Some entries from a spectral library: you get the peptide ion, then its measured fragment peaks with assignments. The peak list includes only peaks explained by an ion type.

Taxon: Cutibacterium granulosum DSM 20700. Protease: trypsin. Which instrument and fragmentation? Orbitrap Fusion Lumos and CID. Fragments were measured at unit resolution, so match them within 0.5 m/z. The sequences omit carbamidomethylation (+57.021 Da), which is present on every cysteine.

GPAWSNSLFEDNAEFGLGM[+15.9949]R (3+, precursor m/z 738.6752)
-----
322.15: 18 [y2]
379.29: 35 [y3]
380.10: 12 [y3 isotope]
412.19: 26 [b4]
492.24: 21 [y4]
549.38: 96 [y5]
550.29: 17 [y5 isotope]
695.37: 56 [b13 2+]
696.40: 100 [y6]
697.28: 29 [y6 isotope]
813.25: 16 [b8]
825.37: 89 [y7]
826.43: 17 [y7 isotope]
960.63: 45 [b9]
-----
Confidence: 90%

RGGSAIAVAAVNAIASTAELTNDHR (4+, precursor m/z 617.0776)
-----
307.22: 13 [b7 2+]
356.76: 40 [b8 2+]
392.39: 84 [b9 2+]
477.42: 30 [b11 2+]
542.30: 22 [b6]
543.37: 11 [b6 isotope]
569.73: 14 [b13 2+]
572.39: 14 [y10 2+]
585.44: 61 [y17 3+ or a7]
596.37: 12 [b7-NH3]
607.95: 31 [y11 2+]
613.40: 22 [b7]
626.61: 7 [b14 2+]
662.32: 9 [b15 2+]
664.51: 34 [y12 2+]
712.41: 34 [b8]
713.39: 18 [b8 isotope]
757.03: 64 [y14 2+]
782.67: 8 [b18-H2O 2+]
783.47: 14 [b9]
806.74: 83 [y15 2+]
842.18: 100 [y16 2+]
854.61: 15 [b10]
877.78: 68 [y17 2+]
-----
Confidence: 99%